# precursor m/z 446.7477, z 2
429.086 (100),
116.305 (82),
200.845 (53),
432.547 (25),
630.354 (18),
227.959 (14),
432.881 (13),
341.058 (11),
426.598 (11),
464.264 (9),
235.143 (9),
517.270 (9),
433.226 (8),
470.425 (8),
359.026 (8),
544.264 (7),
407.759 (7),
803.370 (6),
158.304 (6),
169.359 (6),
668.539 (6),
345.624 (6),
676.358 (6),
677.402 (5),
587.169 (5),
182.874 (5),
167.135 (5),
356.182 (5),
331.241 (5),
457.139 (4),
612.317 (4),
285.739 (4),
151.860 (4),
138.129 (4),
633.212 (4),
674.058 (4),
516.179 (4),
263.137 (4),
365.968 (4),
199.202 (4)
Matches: {"VYIGAVN[Deamidated]R": 0.25, "something else": 0.75}
Ions assigned:
m/z 517.270: y5
m/z 630.354: y6
m/z 263.137: b2
m/z 235.143: a2

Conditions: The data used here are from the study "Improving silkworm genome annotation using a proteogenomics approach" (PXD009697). Sample organism: Bombyx mori. Proteins extracted, separated by SDS-PAGE, in-gel digested; peptides analysed by shotgun nanoflow LC-MS/MS on an Ettan MDLC system coupled to an LTQ-Orbitrap. Digested with trypsin. The experiment used LTQ Orbitrap as its mass spectrometer.